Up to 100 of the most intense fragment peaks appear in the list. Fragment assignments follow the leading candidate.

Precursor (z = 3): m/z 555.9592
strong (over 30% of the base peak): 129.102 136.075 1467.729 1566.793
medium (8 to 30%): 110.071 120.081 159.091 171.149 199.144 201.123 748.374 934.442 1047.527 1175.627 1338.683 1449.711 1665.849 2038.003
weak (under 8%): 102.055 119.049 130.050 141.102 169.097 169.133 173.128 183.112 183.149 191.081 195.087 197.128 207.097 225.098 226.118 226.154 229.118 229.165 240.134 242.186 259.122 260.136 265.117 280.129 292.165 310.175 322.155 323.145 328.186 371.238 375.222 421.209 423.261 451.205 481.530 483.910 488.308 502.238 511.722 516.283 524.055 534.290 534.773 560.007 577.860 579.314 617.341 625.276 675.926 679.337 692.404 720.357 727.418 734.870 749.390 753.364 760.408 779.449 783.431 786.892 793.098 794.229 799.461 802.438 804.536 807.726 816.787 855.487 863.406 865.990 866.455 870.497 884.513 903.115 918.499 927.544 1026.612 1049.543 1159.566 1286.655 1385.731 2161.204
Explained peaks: {"y2": 310.175, "y3": 423.261, "y5": 617.341, "y6": 748.374, "y7": 863.406, "y8": 934.442, "y9": 1047.527, "y10": 1175.627, "y11": 1338.683, "y12": 1467.729, "y13": 1566.793, "b2": 199.144, "b3": 328.186, "b8": 918.499, "y2-H2O": 292.165, "y10-H2O(2+)": 579.314, "y12-H2O": 1449.711, "a2": 171.149, "internal-GH": 195.087, "internal-VE-CO": 201.123, "internal-VE": 229.118, "internal-KI": 242.186, "internal-EYK": 421.209, "internal-EYKI": 534.290, "imm. E": 102.055, "imm. H": 110.071, "imm. Y": 136.075}
Rank 1: VVEYKIADMGHLKY 99%
PTMs: none; Molecular formula: C77H120N18O21S; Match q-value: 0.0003; Source protein: Proliferating cell nuclear antigen (PCNA, Q3ZBW4); Residues: 236-249; Taxon: Bos taurus; Neutral mass: 1664.856 Da; Order taken from the database: G10-H11, K13-Y14

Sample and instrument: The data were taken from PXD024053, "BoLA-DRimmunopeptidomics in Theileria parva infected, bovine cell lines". The origin of the sample is Bos taurus. Data were acquired on peptides that had not been treated with a protease.